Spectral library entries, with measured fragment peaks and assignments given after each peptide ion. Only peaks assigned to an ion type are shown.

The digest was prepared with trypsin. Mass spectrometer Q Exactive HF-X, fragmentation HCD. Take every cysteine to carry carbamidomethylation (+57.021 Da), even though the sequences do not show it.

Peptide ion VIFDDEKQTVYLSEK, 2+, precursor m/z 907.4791
120.083 30 = imm(F)
129.104 30 = y1-H2O+
130.088 14 = y1-NH3+
136.078 9 = imm(Y)
147.115 32 = y1+
185.167 80 = a2+
213.163 61 = b2+
230.117 7 = internal QT
258.148 17 = y2-H2O+
276.158 19 = y2+
345.182 8 = y3-H2O+
363.192 64 = y3+
378.134 14 = internal FDD
458.268 6 = y4-H2O+
475.260 6 = b4+
476.277 28 = y4+
507.176 7 = internal FDDE
548.314 5 = y9++
590.289 8 = b5+
639.344 42 = y5+
670.350 16 = y11++
719.339 9 = b6+
727.864 14 = y12++
738.417 11 = y6+
792.399 9 = y13-H2O++
792.888 7 = y13-NH3++
801.398 100 = y13++
839.463 18 = y7+
847.433 6 = b7+
857.940 23 = y14++
898.467 19 = p-H2O++
950.501 7 = y8-NH3+
957.485 5 = b8-H2O+
967.519 24 = y8+
1076.537 6 = b9+
1095.616 19 = y9+
1175.611 12 = b10+
1224.658 13 = y10+
1338.669 8 = b11+
1339.692 13 = y11+
1451.758 7 = b12+
1454.717 15 = y12+
1601.789 28 = y13+
Match probability: 99%

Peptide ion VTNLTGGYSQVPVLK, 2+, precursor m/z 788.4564
101.073 9 = imm(Q)
129.104 28 = y1-H2O+
136.078 12 = imm(Y)
147.115 16 = y1+
173.131 10 = a2+
201.126 17 = b2+
216.101 11 = internal TGG
260.200 16 = y2+
297.160 31 = b3-H2O+
315.170 42 = b3+
329.186 15 = internal TNL
400.262 13 = a4+
428.258 13 = b4+
456.324 100 = y4+
555.389 10 = y5+
770.493 14 = y7+
990.581 17 = y9+
1047.597 55 = y10+
1148.646 56 = y11+
1261.738 9 = y12+
Match probability: 90%

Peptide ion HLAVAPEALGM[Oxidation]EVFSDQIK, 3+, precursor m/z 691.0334
110.073 14 = imm(H)
120.083 32 = imm(F)
129.104 12 = y1-H2O+
130.088 13 = y1-NH3+
147.115 19 = y1+
251.153 19 = b2+
334.110 15 = internal GM[Oxidation]E
369.181 100 = internal APEA
395.223 14 = b8++
421.262 13 = b4+
480.280 17 = b10++
492.300 44 = b5+
590.323 21 = y5+
718.397 29 = b7+
737.392 52 = y6+
761.438 12 = a8+
789.436 49 = b8+
836.464 24 = y7+
902.527 15 = b9+
959.542 13 = b10+
965.505 21 = y8+
1105.568 13 = y10-CH4SO+
1169.563 19 = y10+
Match probability: 99%

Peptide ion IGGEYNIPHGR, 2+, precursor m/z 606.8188
102.057 9 = imm(E)
110.073 6 = imm(H)
136.078 14 = imm(Y)
171.115 7 = b2+
175.122 8 = y1+
187.074 6 = internal GE
228.137 9 = b3+
232.144 9 = y2+
244.096 7 = internal GGE
278.119 4 = internal YN
329.187 5 = a4+
357.180 7 = b4+
369.204 5 = y3+
407.161 4 = internal EYN
466.259 100 = y4+
550.279 9 = y10++
579.346 11 = y5+
617.265 7 = b6-NH3+
634.293 9 = b6+
693.389 18 = y6+
747.383 7 = b7+
856.454 18 = y7+
1042.523 7 = y9+
1099.548 18 = y10+
Match probability: 99%